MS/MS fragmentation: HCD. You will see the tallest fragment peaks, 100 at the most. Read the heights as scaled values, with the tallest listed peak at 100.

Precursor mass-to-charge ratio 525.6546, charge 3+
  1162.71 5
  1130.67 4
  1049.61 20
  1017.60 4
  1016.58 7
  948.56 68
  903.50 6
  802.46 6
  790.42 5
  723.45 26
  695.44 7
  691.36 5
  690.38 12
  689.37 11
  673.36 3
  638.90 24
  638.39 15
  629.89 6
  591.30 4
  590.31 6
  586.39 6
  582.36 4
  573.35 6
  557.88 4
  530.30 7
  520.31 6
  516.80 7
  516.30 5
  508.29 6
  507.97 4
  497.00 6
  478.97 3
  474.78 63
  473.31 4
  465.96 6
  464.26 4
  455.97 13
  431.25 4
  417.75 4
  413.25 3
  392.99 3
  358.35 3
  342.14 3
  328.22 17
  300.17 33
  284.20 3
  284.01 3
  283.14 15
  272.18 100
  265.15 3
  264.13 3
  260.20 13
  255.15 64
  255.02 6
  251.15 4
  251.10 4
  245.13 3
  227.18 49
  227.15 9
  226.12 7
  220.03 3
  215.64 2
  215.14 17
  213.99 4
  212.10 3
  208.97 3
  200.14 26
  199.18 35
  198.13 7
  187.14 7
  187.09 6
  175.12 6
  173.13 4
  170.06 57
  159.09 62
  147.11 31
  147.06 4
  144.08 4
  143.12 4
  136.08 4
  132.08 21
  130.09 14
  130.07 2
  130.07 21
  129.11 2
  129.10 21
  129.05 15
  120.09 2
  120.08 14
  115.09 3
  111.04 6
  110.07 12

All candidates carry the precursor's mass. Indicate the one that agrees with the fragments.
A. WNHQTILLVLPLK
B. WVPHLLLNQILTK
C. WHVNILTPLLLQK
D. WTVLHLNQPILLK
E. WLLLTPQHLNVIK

It's E: WLLLTPQHLNVIK.

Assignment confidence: 99%
Marked peaks: 147.11 y1; 260.20 y2; 473.31 y4; 586.39 y5; 723.45 y6; 948.56 y8; 474.78 y8^2; 1049.61 y9; 1162.71 y10; 638.39 y11^2; 300.17 b2; 413.25 b3; 129.10 y1-18; 130.09 y1-17; 417.75 y7-17^2; 516.30 y9-18^2; 573.35 y10-17^2; 629.89 y11-17^2; 272.18 a2; 187.14 internal LT-28; 199.18 internal LL-28; 215.14 internal LT; 226.12 internal PQ; 227.18 internal LL; 251.15 internal HL; 328.22 internal LLT; 464.26 internal HLNV; 590.31 internal PQHLN; 110.07 imm H; 159.09 imm W